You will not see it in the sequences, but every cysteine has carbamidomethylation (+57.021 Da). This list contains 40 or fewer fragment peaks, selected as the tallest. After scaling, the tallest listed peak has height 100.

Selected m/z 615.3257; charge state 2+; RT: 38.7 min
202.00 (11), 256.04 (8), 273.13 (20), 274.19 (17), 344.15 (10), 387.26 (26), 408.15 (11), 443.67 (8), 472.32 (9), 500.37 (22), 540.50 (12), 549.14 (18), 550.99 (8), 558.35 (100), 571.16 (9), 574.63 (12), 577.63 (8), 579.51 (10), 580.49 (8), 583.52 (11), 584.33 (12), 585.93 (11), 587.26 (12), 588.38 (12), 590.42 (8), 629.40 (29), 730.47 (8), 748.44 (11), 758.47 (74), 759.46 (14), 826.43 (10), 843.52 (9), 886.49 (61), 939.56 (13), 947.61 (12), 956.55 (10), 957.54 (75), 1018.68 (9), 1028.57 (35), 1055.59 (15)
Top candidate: NSAAQEELLVR - 99%
Monoisotopic mass: 1228.6412 Da
Mass error: -3.5 ppm
Cleavages seen: 10 of 10
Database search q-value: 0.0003
Precursor neutral mass: 1228.637 Da
Assignments: 558.35 y10^2, 957.54 y8, 758.47 y6, 886.49 y7, 1028.57 y9, 629.40 y5, 387.26 y3, 500.37 y4, 273.13 b3, 274.19 y2, 1055.59 b10, 759.46 y6 M+1, 939.56 y8-H2O, 584.33 b6-NH3, 202.00 b2, 956.55 b9, 344.15 b4, 826.43 b8-NH3, 472.32 b5, 843.52 b8, 443.67 y7^2, 256.04 b3-NH3

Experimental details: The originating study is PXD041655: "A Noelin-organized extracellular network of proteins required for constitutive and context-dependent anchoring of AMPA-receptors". The study covers Mus musculus and Rattus norvegicus. Experimental condition: method: Orbitrap Elite, nanoLC-MS/MS, CID top-10, positive; genotype: wild type; treatment: affinity purification with anti-GluA1-4 antibody mix. The protease here was trypsin. MS/MS fragmentation: CID. Low-resolution MS/MS; allow 0.5 m/z on fragment masses.